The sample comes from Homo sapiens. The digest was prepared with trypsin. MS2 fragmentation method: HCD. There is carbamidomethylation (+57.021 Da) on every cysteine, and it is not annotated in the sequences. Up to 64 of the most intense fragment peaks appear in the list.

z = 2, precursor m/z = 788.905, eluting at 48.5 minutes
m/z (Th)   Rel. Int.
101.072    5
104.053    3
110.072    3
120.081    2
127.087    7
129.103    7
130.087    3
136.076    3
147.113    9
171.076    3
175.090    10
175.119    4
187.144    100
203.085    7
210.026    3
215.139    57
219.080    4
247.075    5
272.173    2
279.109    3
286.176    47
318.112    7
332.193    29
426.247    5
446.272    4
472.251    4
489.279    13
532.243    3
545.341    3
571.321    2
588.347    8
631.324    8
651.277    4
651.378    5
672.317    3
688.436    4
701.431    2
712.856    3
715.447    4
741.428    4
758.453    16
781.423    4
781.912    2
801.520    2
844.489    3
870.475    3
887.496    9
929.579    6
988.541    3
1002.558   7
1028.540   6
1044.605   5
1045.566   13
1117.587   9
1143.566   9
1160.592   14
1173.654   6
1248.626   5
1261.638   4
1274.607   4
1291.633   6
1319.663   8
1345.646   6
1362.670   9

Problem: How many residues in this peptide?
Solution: Its length is 15 residues.

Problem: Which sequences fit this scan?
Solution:
1. TIAMDGTEGLVRGQ[Deamidated]K: fairly high

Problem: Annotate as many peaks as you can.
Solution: {"y1": 147.113, "y4": 489.279, "y5": 588.347, "y6": 701.431, "y7": 758.453, "y8": 887.496, "y9": 988.541, "y10": 1045.566, "y11": 1160.592, "y12": 1291.633, "y13": 1362.670, "b2": 215.139, "b3": 286.176, "b5": 532.243, "y1-H2O": 129.103, "y1-NH3": 130.087, "y4-NH3": 472.251, "y5-NH3": 571.321, "y7-NH3": 741.428, "y8-NH3": 870.475, "y10-NH3": 1028.540, "y11-NH3": 1143.566, "y12-NH3": 1274.607, "y13-NH3": 1345.646, "a2": 187.144, "int AM-CO": 175.090, "int AM": 203.085, "int MD-CO": 219.080, "int MD": 247.075, "int AMD": 318.112, "immonium M": 104.053}

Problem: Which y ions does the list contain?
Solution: y1, y4, y5, y6, y7, y8, y9, y10, y11, y12 and y13.

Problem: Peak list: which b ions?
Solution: b2, b3 and b5.